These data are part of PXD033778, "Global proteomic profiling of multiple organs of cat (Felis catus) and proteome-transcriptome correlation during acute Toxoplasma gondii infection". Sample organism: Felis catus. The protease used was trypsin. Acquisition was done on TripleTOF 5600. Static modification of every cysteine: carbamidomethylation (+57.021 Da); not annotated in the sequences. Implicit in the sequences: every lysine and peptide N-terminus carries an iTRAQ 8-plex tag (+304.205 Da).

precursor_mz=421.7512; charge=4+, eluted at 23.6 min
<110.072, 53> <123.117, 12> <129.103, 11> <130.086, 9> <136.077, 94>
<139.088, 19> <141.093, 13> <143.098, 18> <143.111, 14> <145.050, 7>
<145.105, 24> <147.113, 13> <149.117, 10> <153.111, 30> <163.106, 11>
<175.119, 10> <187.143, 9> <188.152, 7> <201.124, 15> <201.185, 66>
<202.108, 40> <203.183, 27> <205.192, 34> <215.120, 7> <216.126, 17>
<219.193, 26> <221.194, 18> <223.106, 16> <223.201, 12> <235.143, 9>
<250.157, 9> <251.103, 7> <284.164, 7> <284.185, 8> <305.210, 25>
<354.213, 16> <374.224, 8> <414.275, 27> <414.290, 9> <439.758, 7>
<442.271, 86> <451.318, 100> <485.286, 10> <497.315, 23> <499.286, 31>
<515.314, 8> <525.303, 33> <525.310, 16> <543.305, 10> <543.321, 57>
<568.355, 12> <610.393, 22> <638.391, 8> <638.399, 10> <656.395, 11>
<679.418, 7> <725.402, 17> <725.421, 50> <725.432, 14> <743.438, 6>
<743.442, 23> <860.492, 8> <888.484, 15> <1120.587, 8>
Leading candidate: HTLSYVDIK
Est. probability: 99%
Mods: only the fixed ones | Theoretical neutral mass: 1682.9817 Da | Bond coverage: 7 of 8 | Precursor neutral mass: 1682.976 Da | Order taken from the database: Y5-V6
Assignments: immonium H = 110.072, immonium Y = 136.077, int LS = 201.124, int SY-CO = 223.106, int SY = 251.103, whole tag = 305.210, a1 = 414.275, b1 = 442.271, y1 = 451.318, a2 = 515.314, b2-H2O = 525.310, b2 = 543.321, b3-H2O = 638.391, b3 = 656.395, y3 = 679.418, b4-H2O = 725.421, b4 = 743.438, b5-H2O = 888.484, b7 = 1120.587